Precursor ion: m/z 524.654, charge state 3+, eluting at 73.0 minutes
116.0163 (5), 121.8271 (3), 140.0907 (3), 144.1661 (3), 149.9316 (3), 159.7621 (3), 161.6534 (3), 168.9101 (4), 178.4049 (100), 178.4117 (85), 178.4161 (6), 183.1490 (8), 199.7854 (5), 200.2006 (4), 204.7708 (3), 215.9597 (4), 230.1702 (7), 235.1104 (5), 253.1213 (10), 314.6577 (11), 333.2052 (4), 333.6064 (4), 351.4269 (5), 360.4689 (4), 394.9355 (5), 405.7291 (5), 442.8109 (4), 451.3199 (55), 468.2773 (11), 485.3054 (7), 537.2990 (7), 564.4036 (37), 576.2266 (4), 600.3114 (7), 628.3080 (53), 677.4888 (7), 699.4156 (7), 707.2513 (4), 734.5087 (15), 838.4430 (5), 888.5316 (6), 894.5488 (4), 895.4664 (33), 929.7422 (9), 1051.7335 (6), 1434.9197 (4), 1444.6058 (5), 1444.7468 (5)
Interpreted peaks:
| m/z | ion |
|---|---|
| 451.3199 | y1 |
| 628.3080 | b2 |
| 564.4036 | y2 |
| 895.4664 | b5 |
| 734.5087 | y4 |
| 468.2773 | b1 |
| 677.4888 | y3 |
| 600.3114 | a2 |
| 838.4430 | b4 |
Call: [+304.2071]-YC[+57.0215]PLGLLK[+304.2071], very strong
Calculated monoisotopic mass: 1570.9402 Da; Share of listed intensity explained: 37%; Bonds covered: 6 of 7; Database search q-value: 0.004; Protein match: Cysteine-rich motor neuron 1 protein (CRIM1, Q9NZV1); Position in protein: 547-554; Neutral mass: 1570.940 Da

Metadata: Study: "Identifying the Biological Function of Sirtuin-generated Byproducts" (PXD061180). Organism(s): Homo sapiens. Sample details: strain: HCT116; material: cell lysate; extract: soluble fraction after 48-58 °C heat gradient; multiplexed treatments: water control, O-acetyl-ADP-ribose, ADP-ribose, nicotinamide, NAD, AMP (1 mM each). The digestion used trypsin. Mass spectrometer: Orbitrap Fusion Lumos. Fragmentation method: HCD.